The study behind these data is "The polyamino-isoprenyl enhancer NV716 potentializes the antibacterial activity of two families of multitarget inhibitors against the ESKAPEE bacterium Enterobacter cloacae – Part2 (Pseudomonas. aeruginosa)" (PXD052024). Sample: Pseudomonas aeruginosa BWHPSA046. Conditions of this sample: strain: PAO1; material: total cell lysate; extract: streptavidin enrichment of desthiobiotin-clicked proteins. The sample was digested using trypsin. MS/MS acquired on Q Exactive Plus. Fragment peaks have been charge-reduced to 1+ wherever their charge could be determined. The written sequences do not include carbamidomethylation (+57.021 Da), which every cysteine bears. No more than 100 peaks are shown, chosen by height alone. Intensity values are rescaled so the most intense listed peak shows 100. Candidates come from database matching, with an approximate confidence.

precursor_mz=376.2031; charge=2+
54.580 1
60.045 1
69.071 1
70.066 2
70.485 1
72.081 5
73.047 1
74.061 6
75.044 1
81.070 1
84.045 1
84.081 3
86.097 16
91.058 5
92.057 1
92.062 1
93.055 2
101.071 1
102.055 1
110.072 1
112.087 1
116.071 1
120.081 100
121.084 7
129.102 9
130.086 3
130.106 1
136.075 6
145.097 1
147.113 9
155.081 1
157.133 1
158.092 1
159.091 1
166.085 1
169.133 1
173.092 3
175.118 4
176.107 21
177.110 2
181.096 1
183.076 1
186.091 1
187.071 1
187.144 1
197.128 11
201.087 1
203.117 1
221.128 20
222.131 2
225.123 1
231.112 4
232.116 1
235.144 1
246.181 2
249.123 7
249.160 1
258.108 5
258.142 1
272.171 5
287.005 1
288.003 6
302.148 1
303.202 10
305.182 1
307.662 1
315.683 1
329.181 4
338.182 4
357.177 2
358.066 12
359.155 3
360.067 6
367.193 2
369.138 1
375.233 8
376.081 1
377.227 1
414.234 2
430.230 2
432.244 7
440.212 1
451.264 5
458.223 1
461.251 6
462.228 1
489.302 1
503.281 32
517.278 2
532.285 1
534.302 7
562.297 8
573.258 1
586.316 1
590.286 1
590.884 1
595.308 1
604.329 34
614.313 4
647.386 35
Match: FTAEGVK (99%)
PTMs: none
Molecular formula: C34H54N8O11
Backbone bonds with an ion: 6 of 6
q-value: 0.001
From protein: Small ribosomal subunit protein bS18 (rpsR, Q9HUN0)
Measured neutral mass: 750.392 Da
Ions assigned: 72.08 -> immonium V; 74.06 -> immonium T; 84.05 -> immonium E-H2O; 84.08 -> immonium K-NH3; 102.06 -> immonium E; 120.08 -> immonium F; 121.08 -> immonium F isotope; 129.10 -> y1-H2O; 130.09 -> y1-NH3; 130.11 -> y1-H2O isotope; 145.10 -> int. TA-CO; 147.11 -> y1; 155.08 -> int. TA-H2O; 173.09 -> int. TA; 183.08 -> int. AE-H2O; 187.07 -> int. EG; 201.09 -> int. AE; 221.13 -> a2; 222.13 -> a2 isotope; 231.11 -> b2-H2O; 232.12 -> b2-H2O isotope; 246.18 -> y2; 249.12 -> b2; 258.11 -> int. AEG; 302.15 -> b3-H2O; 303.20 -> y3; 357.18 -> int. AEGV; 359.16 -> int. TAEG; 367.19 -> precursor-H2O(2+); 414.23 -> y4-H2O; 432.24 -> y4; 503.28 -> y5; 586.32 -> y6-H2O; 604.33 -> y6